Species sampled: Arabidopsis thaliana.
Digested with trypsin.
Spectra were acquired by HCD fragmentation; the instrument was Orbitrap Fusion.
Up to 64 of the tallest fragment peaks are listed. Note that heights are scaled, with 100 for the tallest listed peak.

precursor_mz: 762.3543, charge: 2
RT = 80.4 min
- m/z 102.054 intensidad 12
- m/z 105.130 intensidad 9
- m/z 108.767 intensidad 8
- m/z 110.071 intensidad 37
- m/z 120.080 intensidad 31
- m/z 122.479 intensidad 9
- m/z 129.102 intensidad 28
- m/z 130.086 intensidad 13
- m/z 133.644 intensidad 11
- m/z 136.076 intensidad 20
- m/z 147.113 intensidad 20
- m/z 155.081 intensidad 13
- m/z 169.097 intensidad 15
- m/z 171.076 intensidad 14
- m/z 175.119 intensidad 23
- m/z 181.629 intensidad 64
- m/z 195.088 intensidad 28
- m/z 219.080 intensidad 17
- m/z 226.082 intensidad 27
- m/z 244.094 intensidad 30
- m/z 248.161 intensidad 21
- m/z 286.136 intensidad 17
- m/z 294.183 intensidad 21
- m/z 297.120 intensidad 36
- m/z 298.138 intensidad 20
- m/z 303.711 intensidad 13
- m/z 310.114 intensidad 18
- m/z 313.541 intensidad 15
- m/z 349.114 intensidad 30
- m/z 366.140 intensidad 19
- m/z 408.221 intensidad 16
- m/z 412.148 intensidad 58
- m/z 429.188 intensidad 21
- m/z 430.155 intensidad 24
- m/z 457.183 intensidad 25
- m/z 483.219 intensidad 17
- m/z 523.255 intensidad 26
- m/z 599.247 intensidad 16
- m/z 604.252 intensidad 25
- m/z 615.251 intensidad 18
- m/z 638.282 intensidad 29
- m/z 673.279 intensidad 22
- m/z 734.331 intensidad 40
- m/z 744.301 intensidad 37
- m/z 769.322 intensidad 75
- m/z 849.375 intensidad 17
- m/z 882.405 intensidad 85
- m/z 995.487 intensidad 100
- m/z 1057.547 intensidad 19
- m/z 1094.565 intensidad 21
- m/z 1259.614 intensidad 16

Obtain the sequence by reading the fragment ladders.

The precursor ion (m/z 762.3543, charge 2+) has a neutral mass of 1522.694 Da.

Reading from the C-terminal end, the y series starts at water plus a proton (19.018):
y1 147.113: +128.095 = K
y2 294.183: +147.070 = F
y3 408.221: +114.038 = N
y4 523.255: +115.034 = D
y5 638.282: +115.027 = D
y6 769.322: +131.040 = M
y7 882.405: +113.083 = L/I
y8 995.487: +113.082 = L/I
y9 1094.565: +99.078 = V
Last y ion to MH+: 429.14 = an unread stretch

Reading the b ions from the N-terminus, with a proton (1.007) as the start:
b2 244.094: +243.087 = tentatively D + Q, or E + N, or G + W, order unknown
b? 430.155: +186.061 = tentatively W, or A + D, or E + G, order unknown

Sequence with mass gaps: [243.087 Da][186.061 Da]VLLMDDNFK. Any L could be I.

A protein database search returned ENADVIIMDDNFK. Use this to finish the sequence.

Gap 243.087 -> EN (243.086)
Gap 186.061 -> AD (186.064)
The whole peptide comes to 1522.697 Da, against 1522.694 measured.

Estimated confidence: 0.99
Marked peaks:
147.113	y1
294.183	y2
408.221	y3
523.255	y4
638.282	y5
769.322	y6
882.405	y7
995.487	y8
1094.565	y9
244.094	b2
430.155	b4
129.102	y1-H2O
130.086	y1-NH3
226.082	b2-H2O
297.120	b3-H2O
412.148	b4-H2O
102.054	a1
120.080	F immonium